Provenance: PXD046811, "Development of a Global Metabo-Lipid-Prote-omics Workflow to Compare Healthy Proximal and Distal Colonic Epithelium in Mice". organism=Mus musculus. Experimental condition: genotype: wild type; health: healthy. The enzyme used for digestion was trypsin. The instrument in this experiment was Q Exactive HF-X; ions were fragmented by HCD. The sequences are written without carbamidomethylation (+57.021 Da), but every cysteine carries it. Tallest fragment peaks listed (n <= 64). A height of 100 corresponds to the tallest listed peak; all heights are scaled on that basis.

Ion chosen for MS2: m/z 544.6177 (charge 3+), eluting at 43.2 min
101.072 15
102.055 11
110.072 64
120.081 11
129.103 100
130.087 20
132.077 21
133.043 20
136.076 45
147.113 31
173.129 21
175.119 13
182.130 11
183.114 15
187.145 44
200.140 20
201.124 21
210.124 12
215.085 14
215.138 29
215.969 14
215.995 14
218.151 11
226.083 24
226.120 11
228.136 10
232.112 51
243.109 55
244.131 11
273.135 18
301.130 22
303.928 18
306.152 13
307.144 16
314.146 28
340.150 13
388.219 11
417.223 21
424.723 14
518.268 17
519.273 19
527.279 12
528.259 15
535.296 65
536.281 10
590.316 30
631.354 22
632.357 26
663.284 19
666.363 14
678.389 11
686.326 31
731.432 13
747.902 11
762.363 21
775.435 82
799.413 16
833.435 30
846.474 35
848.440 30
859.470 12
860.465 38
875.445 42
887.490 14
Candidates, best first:
1. HYGGLTGLN(deam)KAETAAK (prob. 0.98)
Chemical formula: C71H114N20O24 | Theoretical neutral mass: 1630.8315 Da | Mass error: -0.1 ppm | Intensity explained: 38% | Cleavages seen: 9 of 15 | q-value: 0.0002 | Neutral mass: 1630.831 Da | Order taken from the database: G3-L5, T6-G7, N9-K10, E12-A14
Peak assignments:
  147.113 y1 +K
  218.151 y2 +A
  519.273 y5 +ETA
  590.316 y6 +A
  833.435 y8 +N(deam)K
  417.223 y8^2
  666.363 y14^2
  747.902 y15^2 +Y
  301.130 b2 +HY
  528.259 b5 +GGL
  686.326 b7 +TG
  799.413 b8 +L
  129.103 y1-H2O
  130.087 y1-NH3
  200.140 y2-H2O
  201.124 y2-NH3
  306.152 b6-H2O^2
  273.135 a2
  226.120 internal-TAA-H2O
  228.136 internal-GGL
  244.131 internal-TAA
  102.055 Imm-E
  110.072 Imm-H
  136.076 Imm-Y